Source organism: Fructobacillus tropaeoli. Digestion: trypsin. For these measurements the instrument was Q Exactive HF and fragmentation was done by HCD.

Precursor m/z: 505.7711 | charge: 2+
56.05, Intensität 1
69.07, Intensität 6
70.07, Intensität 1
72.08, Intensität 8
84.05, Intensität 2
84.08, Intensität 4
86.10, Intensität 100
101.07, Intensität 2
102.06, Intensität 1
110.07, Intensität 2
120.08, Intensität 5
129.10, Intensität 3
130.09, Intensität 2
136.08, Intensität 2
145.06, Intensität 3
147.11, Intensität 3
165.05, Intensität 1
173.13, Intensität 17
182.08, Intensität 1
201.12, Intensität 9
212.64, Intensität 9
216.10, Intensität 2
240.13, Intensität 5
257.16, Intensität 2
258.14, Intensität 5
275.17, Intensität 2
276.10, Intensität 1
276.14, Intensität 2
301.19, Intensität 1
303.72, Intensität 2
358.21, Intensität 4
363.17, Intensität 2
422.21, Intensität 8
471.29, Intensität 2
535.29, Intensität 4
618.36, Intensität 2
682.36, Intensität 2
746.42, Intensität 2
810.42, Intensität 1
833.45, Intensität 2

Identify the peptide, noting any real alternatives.
ISGAFIM[+15.9949]QK
ID confidence: 0.99
Other possibilities: nothing close

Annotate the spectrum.
147.11 y1; 275.17 y2; 422.21 y3; 535.29 y4; 682.36 y5; 810.42 y7; 201.12 b2; 258.14 b3; 129.10 y1-H2O; 130.09 y1-NH3; 257.16 y2-H2O; 358.21 y3-CH4SO; 471.29 y4-CH4SO; 618.36 y5-CH4SO; 746.42 y7-CH4SO; 833.45 y8-CH4SO; 240.13 b3-H2O; 173.13 a2; 145.06 internal SG; 216.10 internal SGA; 276.10 internal M[+15.9949]Q; 276.14 internal GAF; 363.17 internal SGAF; 84.05 immonium Q-NH3; 84.08 immonium K-NH3; 86.10 immonium L/I; 101.07 immonium Q; 120.08 immonium F

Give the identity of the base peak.
The peak at m/z 86.10 belongs to immonium L/I, i.e. the immonium ion of leucine or isoleucine.

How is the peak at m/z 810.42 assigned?
At m/z 810.42: y7, corresponding to the last 7 residues (GAFIMQK), charge 1+.

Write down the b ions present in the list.
b2 and b3.